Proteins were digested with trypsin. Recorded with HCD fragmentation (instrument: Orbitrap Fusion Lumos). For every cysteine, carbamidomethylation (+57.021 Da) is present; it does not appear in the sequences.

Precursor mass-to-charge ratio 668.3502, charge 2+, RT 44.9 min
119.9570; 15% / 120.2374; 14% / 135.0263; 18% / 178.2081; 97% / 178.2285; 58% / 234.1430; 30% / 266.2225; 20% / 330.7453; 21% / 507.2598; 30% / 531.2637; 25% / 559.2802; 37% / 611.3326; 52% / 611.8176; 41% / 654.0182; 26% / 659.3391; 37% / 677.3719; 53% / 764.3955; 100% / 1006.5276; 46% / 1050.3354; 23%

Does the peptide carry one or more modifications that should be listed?
Yes. On the peptide: a diglycine remnant of ubiquitin on K4.

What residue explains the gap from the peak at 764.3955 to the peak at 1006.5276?
With a residue mass of 242.1379, lysine (K) with a diglycine remnant of ubiquitin matches the gap of 242.1321.

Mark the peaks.
764.40 y7+, 677.37 y6+, 1006.53 y8+, 611.82 y10++, 659.34 b5+, 559.28 y9-H2O++, 507.26 y4+, 234.14 y2+

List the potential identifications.
LSEK(gg)SGLCLSK (firm)

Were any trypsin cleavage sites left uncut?
Count: 0.

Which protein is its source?
ORC ubiquitin ligase 1 (OBI1, Q5W0B1), residues 499 to 509.